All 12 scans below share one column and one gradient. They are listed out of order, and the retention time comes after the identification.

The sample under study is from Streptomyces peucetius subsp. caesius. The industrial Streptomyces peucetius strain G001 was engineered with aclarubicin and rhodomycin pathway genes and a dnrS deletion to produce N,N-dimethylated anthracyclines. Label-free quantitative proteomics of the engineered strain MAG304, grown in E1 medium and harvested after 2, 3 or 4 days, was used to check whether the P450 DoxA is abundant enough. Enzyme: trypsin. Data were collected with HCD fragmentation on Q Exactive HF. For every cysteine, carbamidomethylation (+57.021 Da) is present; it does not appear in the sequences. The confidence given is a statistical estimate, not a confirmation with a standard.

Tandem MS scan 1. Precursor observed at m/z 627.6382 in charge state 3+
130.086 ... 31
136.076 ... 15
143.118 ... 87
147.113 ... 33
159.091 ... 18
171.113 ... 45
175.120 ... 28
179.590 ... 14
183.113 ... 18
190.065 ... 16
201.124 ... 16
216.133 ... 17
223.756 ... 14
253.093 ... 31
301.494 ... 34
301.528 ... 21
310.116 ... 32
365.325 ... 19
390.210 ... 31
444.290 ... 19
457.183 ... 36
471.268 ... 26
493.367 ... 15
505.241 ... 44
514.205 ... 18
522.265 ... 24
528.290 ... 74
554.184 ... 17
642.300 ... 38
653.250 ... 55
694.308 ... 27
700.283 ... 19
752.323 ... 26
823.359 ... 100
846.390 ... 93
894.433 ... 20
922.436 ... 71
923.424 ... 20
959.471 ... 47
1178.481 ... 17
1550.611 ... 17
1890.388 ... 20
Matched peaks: y1+ at 147.113 | y3+ at 390.210 | y4+ at 505.241 | y5+ at 642.300 | y7+ at 846.390 | y8+ at 959.471 | b2+ at 171.113 | b5+ at 522.265 | b7+ at 694.308 | b8+ at 823.359 | b9+ at 922.436 | y1-NH3+ at 130.086 | a2+ at 143.118 | a9+ at 894.433 | internal DH at 253.093 | internal DHG at 310.116 | internal GFHD at 457.183 | imm. W at 159.091
Best hit: AVVDHGDEVIGFHDGWK - very high, 99%
Eluted at 40.4 min

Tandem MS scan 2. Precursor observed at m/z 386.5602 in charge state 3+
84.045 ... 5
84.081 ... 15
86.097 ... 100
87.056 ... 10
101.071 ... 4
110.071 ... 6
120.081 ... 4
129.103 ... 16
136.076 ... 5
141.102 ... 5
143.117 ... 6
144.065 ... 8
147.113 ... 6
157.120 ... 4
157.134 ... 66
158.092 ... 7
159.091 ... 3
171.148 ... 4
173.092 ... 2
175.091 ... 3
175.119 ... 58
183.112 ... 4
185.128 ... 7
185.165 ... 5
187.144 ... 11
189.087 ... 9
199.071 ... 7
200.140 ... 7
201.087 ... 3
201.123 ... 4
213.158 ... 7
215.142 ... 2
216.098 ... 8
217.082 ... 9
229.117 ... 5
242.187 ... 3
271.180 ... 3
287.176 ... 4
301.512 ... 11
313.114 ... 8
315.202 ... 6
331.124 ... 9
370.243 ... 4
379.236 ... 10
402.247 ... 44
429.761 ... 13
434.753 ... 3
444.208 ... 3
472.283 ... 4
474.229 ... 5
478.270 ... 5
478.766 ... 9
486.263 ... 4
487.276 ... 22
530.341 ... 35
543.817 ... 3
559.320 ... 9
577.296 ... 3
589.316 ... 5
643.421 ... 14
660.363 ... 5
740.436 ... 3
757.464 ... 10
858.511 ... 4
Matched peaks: y1+ at 175.119 | y4+ at 402.247 | y5+ at 530.341 | y6+ at 643.421 | y7+ at 757.464 | y7++ at 379.236 | y8+ at 858.511 | y8++ at 429.761 | y9++ at 487.276 | y10++ at 543.817 | b2+ at 185.128 | y1-NH3+ at 158.092 | y2-NH3+ at 271.180 | y7-NH3+ at 740.436 | y9-H2O++ at 478.270 | y9-NH3++ at 478.766 | a2+ at 157.134 | internal DT-CO at 189.087 | internal DT-H2O at 199.071 | internal LD-CO at 201.123 | internal TN at 216.098 | internal DT at 217.082 | internal LD at 229.117 | internal LK at 242.187 | internal DTN-H2O at 313.114 | internal DTN at 331.124 | internal LDTN at 444.208 | imm. K-NH3 at 84.081 | imm. L/I at 86.097 | imm. N at 87.056
Best hit: ALDTNLKGGLR - very high, 99%
Eluted at 29.8 min

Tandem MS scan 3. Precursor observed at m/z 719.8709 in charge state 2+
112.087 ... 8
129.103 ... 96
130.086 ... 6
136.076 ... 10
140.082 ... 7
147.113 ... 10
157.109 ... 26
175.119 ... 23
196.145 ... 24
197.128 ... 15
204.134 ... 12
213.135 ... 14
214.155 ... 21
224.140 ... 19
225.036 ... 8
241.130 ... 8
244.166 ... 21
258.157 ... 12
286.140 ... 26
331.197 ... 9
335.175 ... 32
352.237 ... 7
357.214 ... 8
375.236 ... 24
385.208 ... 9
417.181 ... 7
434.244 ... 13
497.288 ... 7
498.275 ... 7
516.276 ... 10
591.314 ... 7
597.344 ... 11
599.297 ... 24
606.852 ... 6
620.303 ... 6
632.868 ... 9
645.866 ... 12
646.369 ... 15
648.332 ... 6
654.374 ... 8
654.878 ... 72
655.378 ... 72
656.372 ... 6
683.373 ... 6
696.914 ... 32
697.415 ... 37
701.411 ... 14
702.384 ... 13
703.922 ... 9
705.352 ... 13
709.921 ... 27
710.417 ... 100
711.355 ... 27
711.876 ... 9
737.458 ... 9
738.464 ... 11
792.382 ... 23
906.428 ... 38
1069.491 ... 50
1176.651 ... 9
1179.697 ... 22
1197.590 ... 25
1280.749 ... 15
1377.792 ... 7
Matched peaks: y1+ at 175.119 | y3+ at 375.236 | y5+ at 591.314 | y6+ at 648.332 | y7+ at 705.352 | y8+ at 792.382 | y9+ at 906.428 | y10+ at 1069.491 | y11+ at 1197.590 | y11++ at 599.297 | y1-H2O+ at 157.109 | b2-H2O+ at 224.140 | b3-H2O+ at 352.237 | a2+ at 214.155 | precursor-NH3++ at 711.355 | imm. R-NH3 at 112.087 | imm. Y at 136.076
Best hit: QLKYNSGGTDLSR - very high, 99%
Eluted at 24.0 min

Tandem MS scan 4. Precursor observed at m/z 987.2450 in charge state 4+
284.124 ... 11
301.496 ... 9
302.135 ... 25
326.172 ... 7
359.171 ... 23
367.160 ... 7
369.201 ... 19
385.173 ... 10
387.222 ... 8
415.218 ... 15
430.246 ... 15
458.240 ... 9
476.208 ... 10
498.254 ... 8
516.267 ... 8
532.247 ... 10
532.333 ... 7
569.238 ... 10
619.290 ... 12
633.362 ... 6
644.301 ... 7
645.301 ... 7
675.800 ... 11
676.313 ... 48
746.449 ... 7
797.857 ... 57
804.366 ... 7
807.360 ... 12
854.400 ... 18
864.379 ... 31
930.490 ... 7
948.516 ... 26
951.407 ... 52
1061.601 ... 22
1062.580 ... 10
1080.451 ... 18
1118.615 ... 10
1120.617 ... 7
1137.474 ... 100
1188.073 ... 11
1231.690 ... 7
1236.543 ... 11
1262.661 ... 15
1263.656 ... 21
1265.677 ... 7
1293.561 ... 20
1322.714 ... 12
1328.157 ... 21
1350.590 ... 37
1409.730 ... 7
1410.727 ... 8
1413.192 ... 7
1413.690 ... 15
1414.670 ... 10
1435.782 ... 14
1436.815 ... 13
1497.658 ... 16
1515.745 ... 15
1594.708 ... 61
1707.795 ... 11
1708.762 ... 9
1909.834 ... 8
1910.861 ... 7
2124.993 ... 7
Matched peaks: y3+ at 369.201 | y5+ at 619.290 | y6+ at 676.313 | y7+ at 807.360 | y8+ at 864.379 | y9+ at 951.407 | y9++ at 476.208 | y10+ at 1080.451 | y11+ at 1137.474 | y11++ at 569.238 | y12+ at 1236.543 | y13+ at 1293.561 | y14+ at 1350.590 | y14++ at 675.800 | y15+ at 1497.658 | y16+ at 1594.708 | y16++ at 797.857 | y16+++ at 532.247 | y17+ at 1707.795 | y17++ at 854.400 | y19+ at 1909.834 | y26++ at 1328.157 | y28++ at 1413.192 | b4+ at 415.218 | b5+ at 516.267 | b9+ at 804.366 | b22++ at 1062.580 | b5-H2O+ at 498.254 | a4+ at 387.222 | internal TAE-H2O at 284.124 | internal TAE at 302.135 | internal DLP at 326.172 | internal PFGG at 359.171 | internal PFGGV at 458.240 | y28++ iso1 at 1413.690
Best hit: LTAETSSGGLGFGLPLAHLTISDLPFGGVGESGMGSYHGR - very high, 99%
Eluted at 66.1 min

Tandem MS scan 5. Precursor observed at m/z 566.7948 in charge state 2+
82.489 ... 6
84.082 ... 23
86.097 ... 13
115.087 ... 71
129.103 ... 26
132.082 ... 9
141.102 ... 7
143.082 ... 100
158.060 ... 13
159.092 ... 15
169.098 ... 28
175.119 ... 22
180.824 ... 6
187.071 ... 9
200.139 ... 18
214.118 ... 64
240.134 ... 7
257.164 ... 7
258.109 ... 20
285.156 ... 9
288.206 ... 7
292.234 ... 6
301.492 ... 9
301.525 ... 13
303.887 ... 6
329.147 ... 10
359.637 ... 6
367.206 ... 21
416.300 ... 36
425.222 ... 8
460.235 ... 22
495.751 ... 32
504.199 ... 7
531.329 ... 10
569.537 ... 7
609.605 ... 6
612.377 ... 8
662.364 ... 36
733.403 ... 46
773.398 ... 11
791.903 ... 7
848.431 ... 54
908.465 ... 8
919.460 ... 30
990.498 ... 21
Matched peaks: y1+ at 175.119 | y2+ at 288.206 | y3+ at 416.300 | y4+ at 531.329 | y5+ at 662.364 | y6+ at 733.403 | y6++ at 367.206 | y7+ at 848.431 | y8+ at 919.460 | y8++ at 460.235 | y9+ at 990.498 | y9++ at 495.751 | b2+ at 143.082 | b3+ at 214.118 | b4+ at 285.156 | a2+ at 115.087 | internal AD at 187.071 | internal AAD at 258.109 | internal AAAD at 329.147 | imm. K-NH3 at 84.082 | imm. L/I at 86.097
Best hit: AAAADAMDKLR - very high, 99%
Eluted at 27.7 min

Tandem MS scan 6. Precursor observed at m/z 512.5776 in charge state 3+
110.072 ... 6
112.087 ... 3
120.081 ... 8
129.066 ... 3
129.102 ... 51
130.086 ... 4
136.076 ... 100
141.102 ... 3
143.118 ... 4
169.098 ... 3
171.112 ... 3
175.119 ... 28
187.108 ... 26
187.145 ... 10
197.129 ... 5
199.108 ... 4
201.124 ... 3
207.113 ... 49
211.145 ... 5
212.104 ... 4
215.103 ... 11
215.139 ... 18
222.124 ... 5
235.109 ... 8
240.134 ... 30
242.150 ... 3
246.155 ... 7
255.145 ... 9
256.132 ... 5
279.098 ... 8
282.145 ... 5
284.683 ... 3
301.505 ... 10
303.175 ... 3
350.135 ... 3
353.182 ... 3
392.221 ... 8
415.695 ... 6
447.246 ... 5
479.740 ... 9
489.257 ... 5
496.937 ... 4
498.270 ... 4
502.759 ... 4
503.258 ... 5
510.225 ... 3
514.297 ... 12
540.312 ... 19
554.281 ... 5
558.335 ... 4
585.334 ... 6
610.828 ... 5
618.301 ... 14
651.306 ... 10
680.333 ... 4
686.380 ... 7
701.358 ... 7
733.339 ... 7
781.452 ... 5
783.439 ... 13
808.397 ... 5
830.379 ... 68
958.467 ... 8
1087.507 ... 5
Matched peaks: y1+ at 175.119 | y3+ at 489.257 | y4+ at 618.301 | y5+ at 733.339 | y6+ at 830.379 | y6++ at 415.695 | y7+ at 958.467 | y7++ at 479.740 | y8+ at 1087.507 | y10++ at 651.306 | b2+ at 235.109 | b3+ at 350.135 | a2+ at 207.113 | internal DV-CO at 187.108 | internal DV at 215.103 | internal YD at 279.098 | imm. R-NH3 at 112.087 | imm. Y at 136.076
Best hit: AYDVEKPDEQWR - very high, 99%
Eluted at 30.9 min

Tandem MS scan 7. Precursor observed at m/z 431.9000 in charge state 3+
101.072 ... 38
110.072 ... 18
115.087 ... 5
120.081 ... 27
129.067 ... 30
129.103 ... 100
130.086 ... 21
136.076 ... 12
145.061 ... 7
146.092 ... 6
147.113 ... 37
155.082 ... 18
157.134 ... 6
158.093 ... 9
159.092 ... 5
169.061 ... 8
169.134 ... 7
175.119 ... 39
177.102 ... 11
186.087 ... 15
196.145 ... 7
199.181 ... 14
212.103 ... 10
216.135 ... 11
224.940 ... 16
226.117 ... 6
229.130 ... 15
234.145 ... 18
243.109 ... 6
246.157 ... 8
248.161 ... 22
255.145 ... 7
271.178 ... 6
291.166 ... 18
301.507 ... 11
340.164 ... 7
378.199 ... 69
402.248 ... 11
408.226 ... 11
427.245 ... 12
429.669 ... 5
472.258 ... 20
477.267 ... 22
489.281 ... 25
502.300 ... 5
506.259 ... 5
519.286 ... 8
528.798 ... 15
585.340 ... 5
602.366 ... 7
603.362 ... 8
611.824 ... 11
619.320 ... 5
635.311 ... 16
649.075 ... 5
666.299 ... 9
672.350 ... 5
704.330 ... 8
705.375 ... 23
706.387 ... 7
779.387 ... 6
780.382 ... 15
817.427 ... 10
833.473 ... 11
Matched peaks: y1+ at 147.113 | y2+ at 234.145 | y3+ at 291.166 | y4+ at 378.199 | y5+ at 477.267 | y7+ at 705.375 | y8+ at 833.473 | y10++ at 519.286 | y12++ at 611.824 | b2+ at 129.067 | b7+ at 704.330 | b8+ at 817.427 | y1-H2O+ at 129.103 | y1-NH3+ at 130.086 | y2-H2O+ at 216.135 | a2+ at 101.072 | a3+ at 229.130 | internal GQG at 243.109 | imm. F at 120.081
Best hit: AGQGFKDLVSGSK - very high, 99%
Another precursor seems to contribute: VYHHEIPGGQLSNLR (4+, m/z 430.73): y1+ at 175.119 | y3+ at 402.248 | y4+ at 489.281 | y5+ at 602.366 | b5+ at 666.299 | b6+ at 779.387
Eluted at 31.3 min

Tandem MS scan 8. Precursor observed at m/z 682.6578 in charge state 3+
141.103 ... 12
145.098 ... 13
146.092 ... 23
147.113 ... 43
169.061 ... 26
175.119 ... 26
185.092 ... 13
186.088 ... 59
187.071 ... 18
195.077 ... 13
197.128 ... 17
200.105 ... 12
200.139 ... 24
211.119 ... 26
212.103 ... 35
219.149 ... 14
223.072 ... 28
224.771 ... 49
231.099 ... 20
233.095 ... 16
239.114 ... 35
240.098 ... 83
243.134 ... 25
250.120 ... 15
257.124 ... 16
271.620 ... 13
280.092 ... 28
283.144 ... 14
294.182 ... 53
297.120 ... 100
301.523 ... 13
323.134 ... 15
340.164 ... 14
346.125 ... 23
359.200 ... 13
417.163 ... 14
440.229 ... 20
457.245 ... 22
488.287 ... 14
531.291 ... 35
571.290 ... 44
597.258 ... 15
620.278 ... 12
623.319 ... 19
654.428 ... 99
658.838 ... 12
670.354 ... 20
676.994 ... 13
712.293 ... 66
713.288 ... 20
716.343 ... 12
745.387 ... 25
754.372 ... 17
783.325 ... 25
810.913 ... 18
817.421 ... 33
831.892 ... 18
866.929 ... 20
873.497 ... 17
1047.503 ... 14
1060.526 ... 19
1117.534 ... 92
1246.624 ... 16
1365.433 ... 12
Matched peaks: y1+ at 147.113 | y2+ at 294.182 | y3+ at 457.245 | y4+ at 571.290 | y5+ at 670.354 | y6+ at 817.421 | y9+ at 1060.526 | y10+ at 1117.534 | y11++ at 623.319 | y12++ at 658.838 | y13++ at 716.343 | y16++ at 866.929 | b2+ at 257.124 | b2-H2O+ at 239.114 | b2-NH3+ at 240.098 | b3-NH3+ at 297.120 | b6-H2O+ at 597.258 | b7-H2O+ at 712.293 | b7-NH3+ at 713.288 | b8-H2O+ at 783.325 | precursor-NH3+++ at 676.994 | internal QG at 186.088 | internal DA at 187.071 | internal AK at 200.139 | internal TE at 231.099 | internal TED at 346.125 | internal ATED at 417.163
Best hit: QQGATEDAKGGADFVNYFK - very high, 99%
Eluted at 44.5 min

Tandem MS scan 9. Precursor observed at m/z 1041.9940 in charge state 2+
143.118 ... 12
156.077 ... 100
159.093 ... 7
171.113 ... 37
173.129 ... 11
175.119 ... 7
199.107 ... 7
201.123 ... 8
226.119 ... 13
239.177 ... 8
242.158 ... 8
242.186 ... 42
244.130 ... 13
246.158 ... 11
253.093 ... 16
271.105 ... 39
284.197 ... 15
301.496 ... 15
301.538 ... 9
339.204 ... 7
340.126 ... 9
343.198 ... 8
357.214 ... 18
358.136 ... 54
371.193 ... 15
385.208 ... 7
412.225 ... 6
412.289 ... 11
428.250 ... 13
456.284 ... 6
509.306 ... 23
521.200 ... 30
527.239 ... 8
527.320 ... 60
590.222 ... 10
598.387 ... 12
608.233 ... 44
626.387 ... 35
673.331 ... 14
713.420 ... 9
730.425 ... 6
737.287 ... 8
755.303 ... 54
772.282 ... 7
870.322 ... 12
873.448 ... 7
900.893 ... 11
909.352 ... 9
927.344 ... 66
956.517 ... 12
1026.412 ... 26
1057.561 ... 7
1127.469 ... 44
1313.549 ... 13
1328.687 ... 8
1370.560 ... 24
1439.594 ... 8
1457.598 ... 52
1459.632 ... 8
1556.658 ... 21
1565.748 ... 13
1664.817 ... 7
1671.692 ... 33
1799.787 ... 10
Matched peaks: y1+ at 156.077 | y2+ at 271.105 | y3+ at 358.136 | y4+ at 521.200 | y5+ at 608.233 | y6+ at 755.303 | y7+ at 870.322 | y8+ at 927.344 | y9+ at 1026.412 | y10+ at 1127.469 | y11+ at 1313.549 | y12+ at 1370.560 | y13+ at 1457.598 | y14+ at 1556.658 | y15+ at 1671.692 | y16+ at 1799.787 | b2+ at 171.113 | b3+ at 284.197 | b4+ at 412.289 | b5+ at 527.320 | b6+ at 626.387 | b7+ at 713.420 | b9+ at 956.517 | b10+ at 1057.561 | b13+ at 1328.687 | y2-H2O+ at 253.093 | y3-H2O+ at 340.126 | y5-H2O+ at 590.222 | y6-H2O+ at 737.287 | y13-H2O+ at 1439.594 | b5-H2O+ at 509.306 | a2+ at 143.118 | internal TV-CO at 173.129 | internal TV at 201.123 | internal IK at 242.186 | internal KD at 244.130 | internal KDV at 343.198 | internal IKD at 357.214 | internal AIKD at 428.250 | internal IKDV at 456.284 | imm. W at 159.093
Best hit: VAIKDVSGWTVGDFSYSDH - very high, 99%
Eluted at 52.3 min

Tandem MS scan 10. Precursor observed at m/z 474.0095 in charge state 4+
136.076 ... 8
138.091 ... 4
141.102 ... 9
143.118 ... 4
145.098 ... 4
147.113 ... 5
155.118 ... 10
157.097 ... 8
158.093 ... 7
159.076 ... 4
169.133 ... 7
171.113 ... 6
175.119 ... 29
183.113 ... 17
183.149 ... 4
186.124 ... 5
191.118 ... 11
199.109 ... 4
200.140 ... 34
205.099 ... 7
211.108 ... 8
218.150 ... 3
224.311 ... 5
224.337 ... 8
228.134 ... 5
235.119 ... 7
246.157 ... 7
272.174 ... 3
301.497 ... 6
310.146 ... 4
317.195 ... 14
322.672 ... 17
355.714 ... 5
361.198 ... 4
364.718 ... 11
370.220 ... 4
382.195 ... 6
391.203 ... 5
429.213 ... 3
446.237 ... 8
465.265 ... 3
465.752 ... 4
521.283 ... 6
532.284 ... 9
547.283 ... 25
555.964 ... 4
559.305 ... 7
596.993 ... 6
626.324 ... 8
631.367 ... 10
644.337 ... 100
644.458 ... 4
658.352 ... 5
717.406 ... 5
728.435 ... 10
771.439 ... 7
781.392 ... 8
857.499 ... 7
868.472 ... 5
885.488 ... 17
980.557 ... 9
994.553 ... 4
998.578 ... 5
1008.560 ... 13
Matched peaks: y1+ at 175.119 | y2+ at 246.157 | y3+ at 317.195 | y4+ at 446.237 | y5+ at 547.283 | y6+ at 644.337 | y6++ at 322.672 | y7+ at 781.392 | y7++ at 391.203 | y15+++ at 555.964 | b2+ at 228.134 | y1-NH3+ at 158.093 | y4-NH3+ at 429.213 | y6-H2O+ at 626.324 | y7-H2O++ at 382.195 | b2-NH3+ at 211.108 | a2+ at 200.140 | internal PT-CO at 171.113 | internal PT at 199.109 | internal HP at 235.119 | internal NVR at 370.220
Best hit: NLNVRPVFTAHPTEAAR - very high, 99%
Eluted at 35.0 min

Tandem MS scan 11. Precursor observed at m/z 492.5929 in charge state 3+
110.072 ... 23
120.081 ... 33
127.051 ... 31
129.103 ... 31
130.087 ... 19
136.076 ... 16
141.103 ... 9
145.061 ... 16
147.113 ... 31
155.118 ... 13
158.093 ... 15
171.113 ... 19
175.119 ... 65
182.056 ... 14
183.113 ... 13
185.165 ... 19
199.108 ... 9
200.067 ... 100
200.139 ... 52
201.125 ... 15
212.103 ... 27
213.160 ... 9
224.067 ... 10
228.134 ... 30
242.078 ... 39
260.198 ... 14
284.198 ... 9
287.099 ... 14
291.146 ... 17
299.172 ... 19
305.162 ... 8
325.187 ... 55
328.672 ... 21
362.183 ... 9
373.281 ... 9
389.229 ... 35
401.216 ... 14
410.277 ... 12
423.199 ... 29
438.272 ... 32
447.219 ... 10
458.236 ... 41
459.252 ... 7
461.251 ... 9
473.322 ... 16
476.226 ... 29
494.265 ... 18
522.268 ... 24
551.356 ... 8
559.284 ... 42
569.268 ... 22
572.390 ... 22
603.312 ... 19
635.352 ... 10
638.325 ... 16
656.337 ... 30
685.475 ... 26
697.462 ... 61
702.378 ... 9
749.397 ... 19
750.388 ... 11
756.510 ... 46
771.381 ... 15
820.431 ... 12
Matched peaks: y1+ at 175.119 | y3+ at 401.216 | y4+ at 458.236 | y5+ at 559.284 | y6+ at 656.337 | y6++ at 328.672 | b4+ at 423.199 | b4++ at 212.103 | b5+ at 522.268 | b6+ at 635.352 | b8+ at 749.397 | b9+ at 820.431 | y1-NH3+ at 158.093 | y6-H2O+ at 638.325 | a2+ at 145.061 | imm. H at 110.072
Best hit: DGLHVLGGAPTGPER - very high, 99%
Another precursor seems to contribute: NLALVIGKR (2+, m/z 492.32): b2+ at 228.134 | b3+ at 299.172 | y4+ at 473.322 | y5+ at 572.390 | y6+ at 685.475 | y7+ at 756.510
Eluted at 36.0 min

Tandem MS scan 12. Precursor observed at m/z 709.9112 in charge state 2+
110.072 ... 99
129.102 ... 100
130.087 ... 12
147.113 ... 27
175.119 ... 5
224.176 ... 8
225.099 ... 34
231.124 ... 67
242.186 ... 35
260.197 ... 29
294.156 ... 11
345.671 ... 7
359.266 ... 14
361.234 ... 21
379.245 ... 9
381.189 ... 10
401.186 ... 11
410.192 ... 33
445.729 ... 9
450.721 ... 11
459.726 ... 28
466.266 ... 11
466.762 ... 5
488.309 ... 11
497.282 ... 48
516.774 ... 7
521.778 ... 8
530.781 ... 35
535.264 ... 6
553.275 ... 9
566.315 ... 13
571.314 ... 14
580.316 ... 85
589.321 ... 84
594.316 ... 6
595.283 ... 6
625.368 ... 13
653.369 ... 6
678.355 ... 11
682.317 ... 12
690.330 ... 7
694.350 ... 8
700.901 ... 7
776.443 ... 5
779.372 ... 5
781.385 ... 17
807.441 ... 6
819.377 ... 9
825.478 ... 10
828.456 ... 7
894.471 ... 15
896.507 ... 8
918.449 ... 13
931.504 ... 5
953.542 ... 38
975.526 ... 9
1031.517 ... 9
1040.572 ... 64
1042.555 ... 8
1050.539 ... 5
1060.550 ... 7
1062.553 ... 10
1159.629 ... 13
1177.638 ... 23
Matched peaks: y1+ at 147.113 | y2+ at 260.197 | y3+ at 359.266 | y4+ at 488.309 | y5+ at 625.368 | y7+ at 825.478 | y9+ at 953.542 | y10+ at 1040.572 | y11+ at 1177.638 | y11++ at 589.321 | y12++ at 653.369 | b2+ at 242.186 | b3+ at 379.245 | b9+ at 931.504 | b10+ at 1060.550 | b10++ at 530.781 | b11+ at 1159.629 | b11++ at 580.316 | y1-H2O+ at 129.102 | y1-NH3+ at 130.087 | b2-H2O+ at 224.176 | b3-H2O+ at 361.234 | b8-H2O+ at 776.443 | b10-H2O+ at 1042.555 | b10-H2O++ at 521.778 | b11-H2O++ at 571.314 | precursor-H2O++ at 700.901 | internal HS at 225.099 | imm. H at 110.072
Best hit: LKHSGASLHEVIK - very high, 99%
Eluted at 21.9 min